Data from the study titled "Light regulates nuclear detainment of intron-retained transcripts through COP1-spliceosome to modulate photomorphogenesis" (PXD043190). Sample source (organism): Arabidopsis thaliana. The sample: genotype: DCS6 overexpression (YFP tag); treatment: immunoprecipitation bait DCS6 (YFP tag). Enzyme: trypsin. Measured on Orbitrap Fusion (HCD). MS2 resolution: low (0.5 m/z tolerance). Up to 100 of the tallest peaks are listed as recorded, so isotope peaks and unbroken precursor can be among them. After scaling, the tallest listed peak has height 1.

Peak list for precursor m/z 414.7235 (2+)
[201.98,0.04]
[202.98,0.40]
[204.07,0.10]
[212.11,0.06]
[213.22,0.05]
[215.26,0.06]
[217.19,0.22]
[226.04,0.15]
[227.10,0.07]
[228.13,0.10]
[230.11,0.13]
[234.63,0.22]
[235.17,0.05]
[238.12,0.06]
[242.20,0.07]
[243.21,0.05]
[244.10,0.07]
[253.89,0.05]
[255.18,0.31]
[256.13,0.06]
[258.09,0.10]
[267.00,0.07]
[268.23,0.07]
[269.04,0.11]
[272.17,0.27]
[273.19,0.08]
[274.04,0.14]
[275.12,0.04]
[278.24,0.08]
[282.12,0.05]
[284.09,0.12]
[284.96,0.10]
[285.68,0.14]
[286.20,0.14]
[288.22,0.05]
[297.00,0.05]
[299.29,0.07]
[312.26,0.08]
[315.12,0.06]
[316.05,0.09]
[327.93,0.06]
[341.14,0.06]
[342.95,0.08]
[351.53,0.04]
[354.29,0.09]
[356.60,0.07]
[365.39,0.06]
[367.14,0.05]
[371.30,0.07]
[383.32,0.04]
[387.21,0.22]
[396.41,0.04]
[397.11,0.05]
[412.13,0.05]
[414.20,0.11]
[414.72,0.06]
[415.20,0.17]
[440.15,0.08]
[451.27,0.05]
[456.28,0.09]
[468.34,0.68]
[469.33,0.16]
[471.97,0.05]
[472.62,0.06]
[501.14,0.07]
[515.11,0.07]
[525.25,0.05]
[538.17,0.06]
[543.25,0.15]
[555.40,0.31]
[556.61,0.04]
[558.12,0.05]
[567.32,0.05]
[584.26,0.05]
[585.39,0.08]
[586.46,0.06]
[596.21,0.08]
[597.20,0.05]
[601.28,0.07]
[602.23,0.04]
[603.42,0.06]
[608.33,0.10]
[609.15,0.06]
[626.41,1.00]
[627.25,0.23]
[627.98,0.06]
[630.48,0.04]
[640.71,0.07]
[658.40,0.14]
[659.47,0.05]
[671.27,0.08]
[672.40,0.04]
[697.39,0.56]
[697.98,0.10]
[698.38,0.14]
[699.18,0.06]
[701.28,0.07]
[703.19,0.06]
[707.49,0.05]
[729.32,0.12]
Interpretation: MAASPVPR (0.99)
Mods: none | Elemental formula: C35H61N11O10S | Theoretical neutral mass: 827.4324 Da | Error: +0.1 ppm | Intensity explained: 42% | Backbone bonds with an ion: 6 of 7 | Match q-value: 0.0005 | Observed mass: 827.432 Da | Residues the ladder does not order: P7-R8
Annotation: 626.41 = y6 | 468.34 = y4 | 697.39 = y7 | 202.98 = b2 | 255.18 = y2-NH3 | 555.40 = y5 | 272.17 = y2 | 627.25 = y6 isotope | 234.63 = y4 2+ | 469.33 = y4 isotope | 274.04 = b3 | 608.33 = y6-H2O | 354.29 = y3-NH3 | 440.15 = b5-H2O | 371.30 = y3